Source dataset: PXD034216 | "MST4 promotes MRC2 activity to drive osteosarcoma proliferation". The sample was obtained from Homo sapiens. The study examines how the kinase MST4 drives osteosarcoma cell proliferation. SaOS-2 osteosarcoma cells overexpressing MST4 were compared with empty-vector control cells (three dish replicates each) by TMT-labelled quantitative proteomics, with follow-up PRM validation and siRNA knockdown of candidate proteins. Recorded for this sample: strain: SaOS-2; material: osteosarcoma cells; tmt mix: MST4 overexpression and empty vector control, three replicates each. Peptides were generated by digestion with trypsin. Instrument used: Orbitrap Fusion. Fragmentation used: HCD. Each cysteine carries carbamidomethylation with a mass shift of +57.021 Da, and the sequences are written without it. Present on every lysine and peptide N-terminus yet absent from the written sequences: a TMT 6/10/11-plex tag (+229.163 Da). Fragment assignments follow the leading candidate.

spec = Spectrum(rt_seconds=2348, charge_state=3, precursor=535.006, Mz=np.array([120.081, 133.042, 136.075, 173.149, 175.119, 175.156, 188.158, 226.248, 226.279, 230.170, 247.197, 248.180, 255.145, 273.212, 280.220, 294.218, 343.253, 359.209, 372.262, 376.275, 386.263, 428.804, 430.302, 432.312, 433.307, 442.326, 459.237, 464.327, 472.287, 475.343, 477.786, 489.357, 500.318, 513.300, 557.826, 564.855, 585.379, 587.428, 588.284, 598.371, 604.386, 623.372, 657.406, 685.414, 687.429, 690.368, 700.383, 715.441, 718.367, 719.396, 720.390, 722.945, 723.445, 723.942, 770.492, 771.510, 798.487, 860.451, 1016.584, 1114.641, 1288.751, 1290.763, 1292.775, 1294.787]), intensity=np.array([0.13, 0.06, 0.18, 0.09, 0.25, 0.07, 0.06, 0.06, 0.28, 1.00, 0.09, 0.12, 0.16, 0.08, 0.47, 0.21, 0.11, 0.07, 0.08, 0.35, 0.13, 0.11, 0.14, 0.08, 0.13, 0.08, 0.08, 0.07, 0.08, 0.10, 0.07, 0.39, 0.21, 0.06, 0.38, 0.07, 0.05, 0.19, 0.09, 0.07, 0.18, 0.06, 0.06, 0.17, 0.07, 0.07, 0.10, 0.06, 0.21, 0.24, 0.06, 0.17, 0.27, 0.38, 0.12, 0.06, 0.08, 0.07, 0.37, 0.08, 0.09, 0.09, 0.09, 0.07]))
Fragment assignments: 230.170 [intact tag], 489.357 [y2], 557.826 [b6(2+)], 1016.584 [y7], 376.275 [y1], 294.218 [b1(2+)], 500.318 [b5(2+)], 587.428 [b1], 604.386 [y3], 386.263 [b3(2+)], 1114.641 [b6], 771.510 [b3]
Candidate peptides:
- KPSLDDLK, probability 99%
Chemical formula: C64[13C]12H130N13[15N]3O20
Explained intensity: 37%
Backbone bonds with an ion: 5 of 7
Order not shown by the fragments: P2-S3, L4-D5